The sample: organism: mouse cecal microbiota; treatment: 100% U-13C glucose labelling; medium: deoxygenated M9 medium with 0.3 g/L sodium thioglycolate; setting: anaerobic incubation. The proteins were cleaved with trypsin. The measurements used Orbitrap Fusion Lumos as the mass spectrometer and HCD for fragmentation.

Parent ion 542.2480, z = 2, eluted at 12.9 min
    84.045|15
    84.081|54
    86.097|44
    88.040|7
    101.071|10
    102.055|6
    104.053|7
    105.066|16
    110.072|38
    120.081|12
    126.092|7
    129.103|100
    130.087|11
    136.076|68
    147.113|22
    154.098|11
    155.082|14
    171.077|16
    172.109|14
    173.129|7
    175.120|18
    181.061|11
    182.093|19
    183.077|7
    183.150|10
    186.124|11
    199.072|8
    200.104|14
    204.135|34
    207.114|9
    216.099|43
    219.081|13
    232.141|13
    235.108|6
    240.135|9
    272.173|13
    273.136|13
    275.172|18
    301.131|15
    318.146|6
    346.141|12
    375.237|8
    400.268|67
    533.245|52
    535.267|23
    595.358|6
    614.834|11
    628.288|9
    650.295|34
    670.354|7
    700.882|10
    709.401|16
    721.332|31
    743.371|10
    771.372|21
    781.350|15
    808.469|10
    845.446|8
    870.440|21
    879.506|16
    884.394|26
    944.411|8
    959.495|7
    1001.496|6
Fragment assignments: {"y_1 +R": 175.120, "y_3 +SI": 375.237, "y_4 +C[Carbamidomethyl]": 535.267, "y_5 +D": 650.295, "y_6 +A": 721.332, "y_7 +Y": 884.394, "b_2 +QA": 200.104, "b_2-H2O": 182.093, "b_2-NH3": 183.077, "b_3-NH3": 346.141, "a_1": 101.071, "a_2": 172.109, "prec-H2O(2+)": 533.245, "Q-NH3 immonium": 84.045, "L/I immonium": 86.097, "D immonium": 88.040, "Y immonium": 136.076}
Likeliest peptide: QAYADC[Carbamidomethyl]SIR
P(correct): 99%
Modified residues: carbamidomethylation on C6
Matched intensity: 33%
Bond coverage: 6 of 8
Probably co-isolated: RVPLENVAGK, 2+, precursor 541.82. Ions: y_1 147.113, y_2 204.135, y_3 275.172, b_5 595.358, b_6 709.401, b_7 808.469, b_8 879.506